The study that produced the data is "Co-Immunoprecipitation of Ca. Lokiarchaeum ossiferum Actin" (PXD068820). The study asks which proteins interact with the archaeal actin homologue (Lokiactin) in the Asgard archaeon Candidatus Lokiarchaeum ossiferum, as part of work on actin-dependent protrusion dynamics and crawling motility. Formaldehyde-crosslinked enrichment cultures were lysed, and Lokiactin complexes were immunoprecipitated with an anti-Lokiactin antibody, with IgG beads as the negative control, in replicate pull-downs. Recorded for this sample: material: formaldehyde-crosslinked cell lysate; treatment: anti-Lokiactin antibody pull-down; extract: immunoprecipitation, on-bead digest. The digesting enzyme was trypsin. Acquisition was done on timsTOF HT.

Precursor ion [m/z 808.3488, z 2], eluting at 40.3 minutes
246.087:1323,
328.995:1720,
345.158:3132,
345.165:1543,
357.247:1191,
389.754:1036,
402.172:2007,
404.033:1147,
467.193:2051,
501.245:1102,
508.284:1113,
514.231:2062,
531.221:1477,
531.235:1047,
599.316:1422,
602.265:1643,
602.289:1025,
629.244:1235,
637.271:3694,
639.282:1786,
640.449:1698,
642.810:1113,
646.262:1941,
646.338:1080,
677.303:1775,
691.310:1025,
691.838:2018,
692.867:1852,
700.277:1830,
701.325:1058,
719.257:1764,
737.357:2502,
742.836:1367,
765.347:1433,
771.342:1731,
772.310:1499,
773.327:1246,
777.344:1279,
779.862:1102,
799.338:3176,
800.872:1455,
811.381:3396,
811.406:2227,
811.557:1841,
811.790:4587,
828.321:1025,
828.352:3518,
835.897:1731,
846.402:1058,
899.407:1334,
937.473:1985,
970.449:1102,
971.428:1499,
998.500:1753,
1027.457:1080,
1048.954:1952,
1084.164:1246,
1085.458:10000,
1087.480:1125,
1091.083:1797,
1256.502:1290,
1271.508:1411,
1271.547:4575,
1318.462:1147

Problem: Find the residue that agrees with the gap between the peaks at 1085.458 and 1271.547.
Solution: The step is 186.089; tryptophan (W) has residue mass 186.079 and matches it.

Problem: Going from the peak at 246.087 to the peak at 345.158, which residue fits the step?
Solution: Observed 99.071, residue mass 99.068, matched to valine (V).

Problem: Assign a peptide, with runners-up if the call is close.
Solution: MNVWDAAGQAM[+15.9949]YDK [99%]

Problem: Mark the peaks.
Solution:
y10	1085.46
y11	1271.55
y7	828.35
precursor-H2O 2+	799.34
b3	345.16
b5	646.26
b6-NH3	700.28
y12-NH3 2+	677.30
y6	771.34
y13 2+	742.84
y8	899.41
b2	246.09
b5-NH3	629.24
b4	531.24
b8-NH3	828.32

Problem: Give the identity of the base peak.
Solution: What appears at m/z 1085.458 is y10, namely the last 10 residues (DAAGQAMYDK), charge 1+.

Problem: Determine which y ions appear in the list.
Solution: y6, y7, y8, y10, y11 and y13.

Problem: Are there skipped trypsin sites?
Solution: No, none.